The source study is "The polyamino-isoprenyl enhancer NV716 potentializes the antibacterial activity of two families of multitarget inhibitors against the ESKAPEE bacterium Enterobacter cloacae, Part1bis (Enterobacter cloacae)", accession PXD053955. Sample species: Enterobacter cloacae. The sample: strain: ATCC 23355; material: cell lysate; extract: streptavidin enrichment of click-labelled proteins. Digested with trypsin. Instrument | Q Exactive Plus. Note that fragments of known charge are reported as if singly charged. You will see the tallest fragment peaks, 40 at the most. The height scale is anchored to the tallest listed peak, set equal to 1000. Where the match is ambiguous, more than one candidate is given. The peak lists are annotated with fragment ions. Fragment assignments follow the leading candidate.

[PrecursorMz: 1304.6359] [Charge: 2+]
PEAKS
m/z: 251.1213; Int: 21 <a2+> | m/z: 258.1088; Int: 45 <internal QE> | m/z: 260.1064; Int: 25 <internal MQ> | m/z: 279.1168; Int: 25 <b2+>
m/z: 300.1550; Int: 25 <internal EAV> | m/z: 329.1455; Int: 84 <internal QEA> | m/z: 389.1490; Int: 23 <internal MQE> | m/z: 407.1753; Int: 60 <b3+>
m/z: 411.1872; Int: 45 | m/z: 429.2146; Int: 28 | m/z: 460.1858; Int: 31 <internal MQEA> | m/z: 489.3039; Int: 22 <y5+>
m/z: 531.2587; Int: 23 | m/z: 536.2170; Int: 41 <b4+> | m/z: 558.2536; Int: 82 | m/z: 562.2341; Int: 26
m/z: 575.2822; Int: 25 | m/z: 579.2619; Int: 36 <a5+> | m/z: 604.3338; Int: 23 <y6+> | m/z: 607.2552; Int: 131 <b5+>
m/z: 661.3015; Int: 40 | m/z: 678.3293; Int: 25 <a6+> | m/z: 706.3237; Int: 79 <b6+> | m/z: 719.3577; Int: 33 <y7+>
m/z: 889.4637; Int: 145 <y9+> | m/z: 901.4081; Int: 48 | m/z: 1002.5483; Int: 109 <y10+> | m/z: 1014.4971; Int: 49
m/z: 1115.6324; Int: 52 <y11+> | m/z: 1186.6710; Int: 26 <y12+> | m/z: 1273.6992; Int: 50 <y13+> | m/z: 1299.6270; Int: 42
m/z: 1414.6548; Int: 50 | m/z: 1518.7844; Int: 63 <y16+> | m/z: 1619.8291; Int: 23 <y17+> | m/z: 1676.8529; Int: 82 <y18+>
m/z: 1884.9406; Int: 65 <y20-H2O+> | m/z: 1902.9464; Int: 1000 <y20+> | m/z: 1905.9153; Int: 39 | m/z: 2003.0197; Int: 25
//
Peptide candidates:
- FMQEAVPEGTGGMSAIIGLDDASIAK, probability 99%
Formula: C112H182N28O39S2 | Calculated mass: 2607.2560 Da | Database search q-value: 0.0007 | Measured neutral mass: 2607.257 Da